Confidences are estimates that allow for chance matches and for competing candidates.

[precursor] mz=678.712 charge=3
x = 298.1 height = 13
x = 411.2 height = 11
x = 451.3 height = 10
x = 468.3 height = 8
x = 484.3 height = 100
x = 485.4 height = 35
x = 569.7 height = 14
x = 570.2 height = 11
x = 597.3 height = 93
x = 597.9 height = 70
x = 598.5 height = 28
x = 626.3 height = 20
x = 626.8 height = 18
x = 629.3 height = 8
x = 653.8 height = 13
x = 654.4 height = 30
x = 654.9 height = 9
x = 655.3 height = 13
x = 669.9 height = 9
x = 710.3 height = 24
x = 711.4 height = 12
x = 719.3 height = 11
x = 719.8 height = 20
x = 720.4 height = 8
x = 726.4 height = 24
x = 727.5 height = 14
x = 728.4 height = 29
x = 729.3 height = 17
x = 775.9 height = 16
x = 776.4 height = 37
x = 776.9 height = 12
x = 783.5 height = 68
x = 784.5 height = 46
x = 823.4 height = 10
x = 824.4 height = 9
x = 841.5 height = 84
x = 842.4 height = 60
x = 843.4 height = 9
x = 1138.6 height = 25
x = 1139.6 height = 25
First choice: TGDQVQVIPAELGELPVLR - 90%
Molecular formula: C90H152N24O29
Calculated mass: 2033.1157 Da
Cleavages seen: 8 of 18
Protein's organism: Streptomyces formicae
Measured neutral mass: 2033.114 Da
Residues whose order the peaks leave open: T1-Q6, P9-E11, P16-R19
Labelled peaks: y4 = 484.3; y6 = 726.4; y7 = 783.5; y12++ = 653.8; b6 = 629.3; b7 = 728.4; b8 = 841.5; b11 = 1138.6; b11++ = 569.7; b12++ = 626.3; b14++ = 719.8; b15++ = 776.4; b8-H2O = 823.4; y5 or y11++ = 597.3; b7-H2O or b14-H2O++ = 710.3; y4 iso1 = 485.4; y6 iso1 = 727.5; b7 iso1 = 729.3

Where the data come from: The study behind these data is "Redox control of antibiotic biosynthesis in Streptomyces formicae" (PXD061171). Sample source (organism): Streptomyces formicae. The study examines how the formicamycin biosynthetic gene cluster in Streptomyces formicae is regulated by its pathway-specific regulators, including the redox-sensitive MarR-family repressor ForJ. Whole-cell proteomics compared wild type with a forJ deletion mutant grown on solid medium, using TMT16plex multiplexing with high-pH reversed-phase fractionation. Experimental condition: material: whole-cell biomass; medium: SFM agar; time: 5 days growth. The proteins were cleaved with trypsin. Fragment spectra were generated by CID and measured on Orbitrap Eclipse. Low-resolution MS/MS; allow 0.5 m/z on fragment masses.